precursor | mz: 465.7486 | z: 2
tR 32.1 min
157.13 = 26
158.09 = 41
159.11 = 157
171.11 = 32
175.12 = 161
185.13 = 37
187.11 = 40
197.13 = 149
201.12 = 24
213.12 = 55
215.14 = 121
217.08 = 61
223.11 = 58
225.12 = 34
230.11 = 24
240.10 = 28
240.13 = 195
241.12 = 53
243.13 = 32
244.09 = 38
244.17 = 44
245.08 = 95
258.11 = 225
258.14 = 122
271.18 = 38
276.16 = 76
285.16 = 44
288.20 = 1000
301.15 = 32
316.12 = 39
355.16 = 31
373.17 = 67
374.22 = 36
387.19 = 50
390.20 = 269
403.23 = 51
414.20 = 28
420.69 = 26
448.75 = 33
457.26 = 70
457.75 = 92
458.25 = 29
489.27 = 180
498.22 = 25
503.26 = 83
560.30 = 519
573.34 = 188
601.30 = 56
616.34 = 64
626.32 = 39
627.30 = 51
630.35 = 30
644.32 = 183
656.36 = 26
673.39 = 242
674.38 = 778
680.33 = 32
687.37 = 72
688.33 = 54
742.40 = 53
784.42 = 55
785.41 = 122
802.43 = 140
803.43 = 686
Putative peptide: GAEIAVNEK
Probability correct: 0.99
Elemental formula: C39H67N11O15
Precursor error: +0.9 ppm
Share of listed intensity explained: 27%
Backbone bonds with an ion: 6 of 8
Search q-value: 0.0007
Protein: 1,3 propanediol dehydrogenase (dhaT, O67218)
Precursor neutral mass: 929.483 Da
Residues whose order the peaks leave open: G1-A2, E8-K9
Peak identities: [(230.11, "a3"), (240.10, "b3-H2O"), (258.11, "b3"), (258.14, "y2-H2O"), (276.16, "y2"), (285.16, "internal AVN"), (373.17, "y3-NH3"), (390.20, "y3"), (414.20, "internal AVNE"), (489.27, "y4"), (560.30, "y5"), (656.36, "y6-NH3"), (673.39, "y6"), (784.42, "y7-H2O"), (802.43, "y7")]
Likely also present: KETGIDLR [z=2] - y1 175.12, y2 288.20, y3 403.23, y5 573.34, b6 644.32, y6 674.38, y7 803.43

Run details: Sample species: Aquifex aeolicus. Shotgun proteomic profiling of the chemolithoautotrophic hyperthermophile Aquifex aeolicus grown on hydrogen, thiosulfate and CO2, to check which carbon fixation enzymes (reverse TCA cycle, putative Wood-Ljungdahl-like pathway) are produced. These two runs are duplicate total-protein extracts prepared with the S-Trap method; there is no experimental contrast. Experimental condition: strain: VF5; material: cells; medium: SME mineral medium with thiosulfate under H2/CO2; time: late exponential phase; extract: total protein extract (5% SDS), S-Trap digestion. Digested with trypsin. Acquisition: HCD on Q Exactive.